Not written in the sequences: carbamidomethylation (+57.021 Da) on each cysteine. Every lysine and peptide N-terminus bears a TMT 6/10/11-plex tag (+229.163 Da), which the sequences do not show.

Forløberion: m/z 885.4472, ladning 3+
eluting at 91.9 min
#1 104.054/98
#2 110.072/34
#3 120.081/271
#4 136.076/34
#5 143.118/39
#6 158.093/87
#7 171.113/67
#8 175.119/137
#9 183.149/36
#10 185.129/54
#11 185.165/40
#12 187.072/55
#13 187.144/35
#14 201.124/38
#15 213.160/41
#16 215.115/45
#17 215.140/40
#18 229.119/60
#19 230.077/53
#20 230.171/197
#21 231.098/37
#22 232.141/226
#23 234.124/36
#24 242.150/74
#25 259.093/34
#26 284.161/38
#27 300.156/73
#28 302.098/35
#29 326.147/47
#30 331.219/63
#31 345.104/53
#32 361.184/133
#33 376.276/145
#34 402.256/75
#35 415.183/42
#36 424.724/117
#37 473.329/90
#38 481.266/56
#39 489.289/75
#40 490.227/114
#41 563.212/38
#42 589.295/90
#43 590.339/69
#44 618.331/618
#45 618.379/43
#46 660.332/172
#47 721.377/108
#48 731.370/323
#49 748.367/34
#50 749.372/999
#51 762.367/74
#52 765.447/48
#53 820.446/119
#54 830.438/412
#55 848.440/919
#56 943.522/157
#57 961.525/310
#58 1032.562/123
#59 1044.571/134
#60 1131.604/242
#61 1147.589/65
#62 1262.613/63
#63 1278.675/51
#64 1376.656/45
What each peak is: 104.05 -> immonium M | 120.08 -> immonium F | 143.12 -> int VA-CO | 158.09 -> y1-NH3 | 171.11 -> int VA | 175.12 -> y1 | 185.13 -> int LA | 185.17 -> int VL-CO | 187.07 -> int AD | 187.14 -> int TI-CO | 201.12 -> int VE-CO | 213.16 -> int VL | 215.12 -> y2-NH3 | 215.14 -> int TI | 229.12 -> int VE | 230.08 -> int DN | 230.17 -> intact tag | 231.10 -> int EE-CO | 232.14 -> y2 | 242.15 -> int VAA | 259.09 -> int EE | 300.16 -> int LAD | 302.10 -> int ADD | 331.22 -> b1 | 345.10 -> int DDN | 361.18 -> y3 | 402.26 -> b2 | 415.18 -> int LADD | 489.29 -> b3 | 490.23 -> y4 | 589.30 -> y5 | 590.34 -> a4 | 618.33 -> b4 | 660.33 -> y6 | 721.38 -> a5 | 731.37 -> y7 | 749.37 -> b5 | 820.45 -> a6 | 830.44 -> y8 | 848.44 -> b6 | 943.52 -> y9 | 961.53 -> b7 | 1032.56 -> b8 | 1044.57 -> y10 | 1131.60 -> y11 | 1147.59 -> b9 | 1262.61 -> b10 | 1278.68 -> y12 | 1376.66 -> b11
Likeliest peptide: TASEMVLADDNFSTIVAAVEEGR
Chance of being right: 0.99
PTMs: only the fixed ones
Monoisotopic mass: 2653.3108 Da
Error: +3.4 ppm
Bond coverage: 22 of 22
Measured neutral mass: 2653.320 Da

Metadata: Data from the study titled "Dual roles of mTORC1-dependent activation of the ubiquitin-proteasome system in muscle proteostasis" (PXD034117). Species: Mus musculus. Protein digestion was performed with trypsin. Acquisition was done on Q Exactive HF.